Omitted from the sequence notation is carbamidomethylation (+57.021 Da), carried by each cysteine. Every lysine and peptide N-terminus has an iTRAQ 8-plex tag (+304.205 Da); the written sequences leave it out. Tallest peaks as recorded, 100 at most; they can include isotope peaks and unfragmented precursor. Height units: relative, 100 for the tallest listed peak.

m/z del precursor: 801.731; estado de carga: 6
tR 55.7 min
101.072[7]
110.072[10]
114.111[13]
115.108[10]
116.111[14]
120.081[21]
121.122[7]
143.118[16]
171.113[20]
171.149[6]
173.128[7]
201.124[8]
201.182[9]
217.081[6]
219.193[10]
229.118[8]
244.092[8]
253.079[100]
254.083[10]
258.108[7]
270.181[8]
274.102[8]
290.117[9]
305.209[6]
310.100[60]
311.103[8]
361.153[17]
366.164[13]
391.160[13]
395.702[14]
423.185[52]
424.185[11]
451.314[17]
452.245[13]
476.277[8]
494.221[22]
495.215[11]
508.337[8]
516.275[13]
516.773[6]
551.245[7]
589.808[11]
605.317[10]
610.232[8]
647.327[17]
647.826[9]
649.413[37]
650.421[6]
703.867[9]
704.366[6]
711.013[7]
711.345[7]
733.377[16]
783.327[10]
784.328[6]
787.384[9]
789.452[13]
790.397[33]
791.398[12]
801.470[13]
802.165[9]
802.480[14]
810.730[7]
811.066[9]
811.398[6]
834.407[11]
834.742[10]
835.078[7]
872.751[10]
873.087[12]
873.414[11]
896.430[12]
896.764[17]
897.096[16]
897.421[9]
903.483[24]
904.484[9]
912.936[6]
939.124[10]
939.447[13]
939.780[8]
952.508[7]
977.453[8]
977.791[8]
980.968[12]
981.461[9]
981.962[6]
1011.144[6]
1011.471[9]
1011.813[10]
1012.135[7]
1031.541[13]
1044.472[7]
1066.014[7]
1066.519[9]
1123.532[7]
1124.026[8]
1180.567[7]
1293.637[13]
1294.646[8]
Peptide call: GNEQGLQFDLVVAVTDGAADAALDGLHENTEFNHYGSHGK
Est. probability: 99%
Molecular formula: C195[13C]14H318N58[15N]2O70 | Explained intensity: 44% | Bonds covered: 21 of 39 | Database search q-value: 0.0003 | Taxon: Penaeus vannamei | Measured neutral mass: 4804.342 Da
Ion assignments: y1 (451.314), y2 (508.337), y5 (789.452), y6 (952.508), y14++ (980.968), y16++ (1066.014), y16+++ (711.013), y17++ (1123.532), y19+++ (810.730), y20+++ (834.407), y21+++ (872.751), y22+++ (896.430), y24+++ (939.124), y25+++ (977.453), y26+++ (1011.144), b2 (476.277), b3 (605.317), b4 (733.377), b5 (790.397), b6 (903.483), b7 (1031.541), b9 (1293.637), int. DGA (244.092), int. AAD (258.108), int. VVA (270.181), int. TDG (274.102), int. QFD (391.160), Imm-Q (101.072), Imm-H (110.072), reporter ion (114.111), reporter ion (115.108), reporter ion (116.111), reporter ion (121.122), y16+++ isotope (711.345), b5 isotope (791.398), y19+++ isotope (811.066), y19+++ 2nd isotope (811.398), y20+++ isotope (834.742), y20+++ 2nd isotope (835.078), y21+++ isotope (873.087), y21+++ 2nd isotope (873.414), y22+++ isotope (896.764), y22+++ 2nd isotope (897.096), b6 isotope (904.484), y25+++ isotope (977.791), y14++ isotope (981.461), y14++ 2nd isotope (981.962), y26+++ isotope (1011.471), y26+++ 2nd isotope (1011.813), y16++ isotope (1066.519), y17++ isotope (1124.026), b9 isotope (1294.646)

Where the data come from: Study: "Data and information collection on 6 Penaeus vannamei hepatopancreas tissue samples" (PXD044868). The sample derives from Penaeus vannamei. Conditions of this sample: material: hepatopancreas; treatment: white spot syndrome virus infection; time: 12 h post infection. Enzymatic digestion was performed using trypsin. Acquired on Q Exactive HF.